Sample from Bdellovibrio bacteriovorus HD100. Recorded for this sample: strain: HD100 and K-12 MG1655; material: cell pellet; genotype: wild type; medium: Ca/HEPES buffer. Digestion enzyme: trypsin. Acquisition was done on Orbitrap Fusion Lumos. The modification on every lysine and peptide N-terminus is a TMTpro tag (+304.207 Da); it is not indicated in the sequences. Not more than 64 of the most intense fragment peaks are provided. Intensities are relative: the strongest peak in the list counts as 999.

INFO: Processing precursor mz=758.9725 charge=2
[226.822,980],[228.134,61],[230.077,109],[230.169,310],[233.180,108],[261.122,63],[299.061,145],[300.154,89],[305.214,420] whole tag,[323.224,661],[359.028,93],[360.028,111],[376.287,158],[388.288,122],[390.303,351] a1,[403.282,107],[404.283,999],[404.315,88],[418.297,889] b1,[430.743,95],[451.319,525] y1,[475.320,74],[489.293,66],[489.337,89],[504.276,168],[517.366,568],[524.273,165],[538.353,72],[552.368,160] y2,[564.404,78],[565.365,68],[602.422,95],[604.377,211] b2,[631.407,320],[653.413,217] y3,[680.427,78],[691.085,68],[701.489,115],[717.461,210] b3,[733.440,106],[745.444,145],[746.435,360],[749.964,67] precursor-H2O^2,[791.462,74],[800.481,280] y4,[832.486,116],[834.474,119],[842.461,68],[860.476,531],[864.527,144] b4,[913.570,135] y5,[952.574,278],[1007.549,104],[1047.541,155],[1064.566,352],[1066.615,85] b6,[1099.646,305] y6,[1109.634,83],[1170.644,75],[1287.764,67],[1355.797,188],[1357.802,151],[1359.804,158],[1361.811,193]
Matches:
  IWLFTTK, 0.99
PTMs: only the fixed ones | Monoisotopic mass: 1515.9310 Da | Precursor error: -0.4 ppm | Intensity explained: 29% | Backbone bonds with an ion: 6 of 6 | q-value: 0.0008 | Source protein: Putative tRNA (cytidine(34)-2'-O)-methyltransferase (cspR, Q6MR30) | Residues: 82-88 | Precursor neutral mass: 1515.930 Da | Stretches of unproven order: none